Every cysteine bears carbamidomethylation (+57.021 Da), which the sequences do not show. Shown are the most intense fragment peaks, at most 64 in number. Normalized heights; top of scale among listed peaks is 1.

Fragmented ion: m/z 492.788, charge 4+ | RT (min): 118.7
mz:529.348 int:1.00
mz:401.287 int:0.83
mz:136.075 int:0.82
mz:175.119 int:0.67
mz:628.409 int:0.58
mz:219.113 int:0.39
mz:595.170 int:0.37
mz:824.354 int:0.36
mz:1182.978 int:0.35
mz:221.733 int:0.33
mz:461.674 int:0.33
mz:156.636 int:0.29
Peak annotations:
- y(1) +R, 175.119
- y(3) +LI, 401.287
- y(4) +Q, 529.348
- y(5) +V, 628.409
- b(2) +FA, 219.113
Candidates, best first:
  FALKHHQDHLLVQLIR - probable
Formula: C91H146N28O21; Matched intensity: 55%; Backbone bonds with an ion: 5 of 15; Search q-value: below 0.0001; Protein match: Uncharacterized protein (LtaPh_1301300, A0A640KC34); Residues: 105-120; Protein's organism: Leishmania tarentolae; Precursor neutral mass: 1967.123 Da; Order taken from the database: F1-A2, L3-L11

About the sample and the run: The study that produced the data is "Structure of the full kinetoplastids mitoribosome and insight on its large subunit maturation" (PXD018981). Species listed for the study: Leishmania tarentolae and Trypanosoma cruzi cruzi. Digestion of the proteins employed trypsin. Mass spectrometer used: Q Exactive.